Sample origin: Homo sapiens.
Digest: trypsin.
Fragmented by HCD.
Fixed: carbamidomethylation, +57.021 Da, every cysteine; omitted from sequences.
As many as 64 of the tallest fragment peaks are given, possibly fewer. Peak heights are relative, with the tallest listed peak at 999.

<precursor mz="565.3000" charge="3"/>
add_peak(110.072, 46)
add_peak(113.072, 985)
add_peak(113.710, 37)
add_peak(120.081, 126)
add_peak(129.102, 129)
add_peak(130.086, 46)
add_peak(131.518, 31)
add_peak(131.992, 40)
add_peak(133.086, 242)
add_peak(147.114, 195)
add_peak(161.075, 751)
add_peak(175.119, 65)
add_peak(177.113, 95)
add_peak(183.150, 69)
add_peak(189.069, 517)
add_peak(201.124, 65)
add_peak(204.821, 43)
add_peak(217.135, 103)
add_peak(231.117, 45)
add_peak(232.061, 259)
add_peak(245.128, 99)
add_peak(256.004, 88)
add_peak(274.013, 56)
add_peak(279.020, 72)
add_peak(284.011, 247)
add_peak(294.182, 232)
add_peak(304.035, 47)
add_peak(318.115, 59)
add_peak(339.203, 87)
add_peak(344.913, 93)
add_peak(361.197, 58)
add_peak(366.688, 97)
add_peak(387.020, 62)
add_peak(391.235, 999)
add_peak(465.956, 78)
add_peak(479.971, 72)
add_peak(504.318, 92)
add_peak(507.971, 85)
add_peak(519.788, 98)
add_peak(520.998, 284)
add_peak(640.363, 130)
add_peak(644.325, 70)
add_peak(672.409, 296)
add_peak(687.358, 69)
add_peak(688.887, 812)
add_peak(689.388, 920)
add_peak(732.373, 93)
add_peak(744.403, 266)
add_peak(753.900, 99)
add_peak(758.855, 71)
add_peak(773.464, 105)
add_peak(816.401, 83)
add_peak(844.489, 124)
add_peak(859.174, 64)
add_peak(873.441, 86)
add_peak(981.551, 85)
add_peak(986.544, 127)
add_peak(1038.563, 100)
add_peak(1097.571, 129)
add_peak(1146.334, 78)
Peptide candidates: {"GMEPLQGHATPALPFK": "90%"}
PTMs: none
Molecular formula: C77H120N20O21S
Calculated monoisotopic mass: 1692.8658 Da
Precursor error: +7.3 ppm
Explained intensity: 60%
Cleavages seen: 12 of 15
Source protein: CREB3 regulatory factor (CREBRF, Q8IUR6)
Organism: Homo sapiens
Order not shown by the fragments: G1-M2, L5-Q6, P11-A12
Assigned peaks:
add_peak(110.072, 46) = immonium H
add_peak(113.072, 985) = ?
add_peak(113.710, 37) = ?
add_peak(120.081, 126) = immonium F
add_peak(129.102, 129) = y1-H2O+
add_peak(130.086, 46) = y1-NH3+
add_peak(131.518, 31) = ?
add_peak(131.992, 40) = ?
add_peak(133.086, 242) = ?
add_peak(147.114, 195) = y1+
add_peak(161.075, 751) = a2+
add_peak(175.119, 65) = ?
add_peak(177.113, 95) = ?
add_peak(183.150, 69) = ?
add_peak(189.069, 517) = b2+
add_peak(201.124, 65) = ?
add_peak(204.821, 43) = ?
add_peak(217.135, 103) = int PF-CO
add_peak(231.117, 45) = ?
add_peak(232.061, 259) = ?
add_peak(245.128, 99) = int PF
add_peak(256.004, 88) = ?
add_peak(274.013, 56) = ?
add_peak(279.020, 72) = ?
add_peak(284.011, 247) = ?
add_peak(294.182, 232) = y2+
add_peak(304.035, 47) = ?
add_peak(318.115, 59) = b3+
add_peak(339.203, 87) = int PLQ
add_peak(344.913, 93) = ?
add_peak(361.197, 58) = ?
add_peak(366.688, 97) = ?
add_peak(387.020, 62) = ?
add_peak(391.235, 999) = y3+
add_peak(465.956, 78) = ?
add_peak(479.971, 72) = ?
add_peak(504.318, 92) = y4+
add_peak(507.971, 85) = ?
add_peak(519.788, 98) = y10++
add_peak(520.998, 284) = ?
add_peak(640.363, 130) = y12++
add_peak(644.325, 70) = ?
add_peak(672.409, 296) = y6+
add_peak(687.358, 69) = ?
add_peak(688.887, 812) = y13++
add_peak(689.388, 920) = y13++ M+1
add_peak(732.373, 93) = ?
add_peak(744.403, 266) = y14-H2O++
add_peak(753.900, 99) = ?
add_peak(758.855, 71) = ?
add_peak(773.464, 105) = y7+
add_peak(816.401, 83) = ?
add_peak(844.489, 124) = y8+
add_peak(859.174, 64) = ?
add_peak(873.441, 86) = ?
add_peak(981.551, 85) = y9+
add_peak(986.544, 127) = ?
add_peak(1038.563, 100) = y10+
add_peak(1097.571, 129) = ?
add_peak(1146.334, 78) = ?